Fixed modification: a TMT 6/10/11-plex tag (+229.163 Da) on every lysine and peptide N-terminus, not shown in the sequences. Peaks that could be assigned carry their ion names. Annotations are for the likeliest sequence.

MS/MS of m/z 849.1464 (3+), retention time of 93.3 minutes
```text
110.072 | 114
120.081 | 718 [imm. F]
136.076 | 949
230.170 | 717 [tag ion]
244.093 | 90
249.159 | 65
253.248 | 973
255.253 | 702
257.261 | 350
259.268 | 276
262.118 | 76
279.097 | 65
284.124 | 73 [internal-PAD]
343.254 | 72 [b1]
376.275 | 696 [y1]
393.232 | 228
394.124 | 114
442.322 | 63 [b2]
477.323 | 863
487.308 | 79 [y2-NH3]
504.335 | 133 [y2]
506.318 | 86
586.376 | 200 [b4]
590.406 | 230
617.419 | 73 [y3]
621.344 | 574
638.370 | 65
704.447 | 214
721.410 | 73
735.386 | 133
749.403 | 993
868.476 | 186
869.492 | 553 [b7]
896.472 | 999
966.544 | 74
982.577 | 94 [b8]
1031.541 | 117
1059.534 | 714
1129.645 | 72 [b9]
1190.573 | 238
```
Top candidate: LVGSPADIFVNELTDQLQK - very strong
Modified residues: only the fixed ones; Observed mass: 2544.417 Da; Stretches of unproven order: G3-S4, P5-D7, V10-Q16

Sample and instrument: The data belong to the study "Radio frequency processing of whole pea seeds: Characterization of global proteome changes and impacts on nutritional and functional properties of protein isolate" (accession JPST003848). organism=Lathyrus oleraceus subsp. oleraceus. Experimental condition: material: seed protein isolate. The peptides come from proteins digested with trypsin. Instrument: Q Exactive.